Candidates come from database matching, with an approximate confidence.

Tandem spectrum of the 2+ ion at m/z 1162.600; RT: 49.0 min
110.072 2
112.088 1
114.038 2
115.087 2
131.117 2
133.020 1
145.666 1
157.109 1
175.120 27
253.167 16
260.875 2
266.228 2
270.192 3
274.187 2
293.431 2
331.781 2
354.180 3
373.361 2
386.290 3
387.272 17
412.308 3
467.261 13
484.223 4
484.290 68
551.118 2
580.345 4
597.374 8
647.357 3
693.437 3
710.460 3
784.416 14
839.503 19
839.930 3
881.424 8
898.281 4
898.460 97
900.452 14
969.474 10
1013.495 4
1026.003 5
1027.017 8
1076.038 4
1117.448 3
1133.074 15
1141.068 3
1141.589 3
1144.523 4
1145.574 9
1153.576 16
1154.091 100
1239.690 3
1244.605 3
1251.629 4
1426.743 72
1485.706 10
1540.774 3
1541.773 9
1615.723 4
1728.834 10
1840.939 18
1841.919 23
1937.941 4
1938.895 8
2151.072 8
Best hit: IRVDILENQVMDNHMELVR (prob. 99%)
Share of listed intensity explained: 78%; Bond coverage: 13 of 18; Residues whose order the peaks leave open: I1-R2, V3-D4, N8-V10, M15-E16
Explained peaks: imm. H = 110.07 | imm. R-NH3 = 112.09 | y1-H2O = 157.11 | y1 = 175.12 | b2-NH3 = 253.17 | b2 = 270.19 | y2 = 274.19 | y3 = 387.27 | b4-NH3 = 467.26 | b4 = 484.29 | b5-NH3 = 580.35 | b5 = 597.37 | y5 = 647.36 | b6-NH3 = 693.44 | b6 = 710.46 | y6 = 784.42 | b7 = 839.50 | y7-NH3 = 881.42 | y7 = 898.46 | b16++ = 969.47 | y8 = 1013.50 | b17++ = 1026.00 | y9 = 1144.52 | precursor-H2O++ = 1153.58 | precursor-NH3++ = 1154.09 | b12 = 1426.74 | y12 = 1485.71 | b13 = 1540.77 | y15 = 1840.94 | b16 = 1937.94 | y16-NH3 = 1938.90

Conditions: The sample was sourced from Homo sapiens. Proteolytic enzyme: trypsin. Precursor fragmentation: HCD.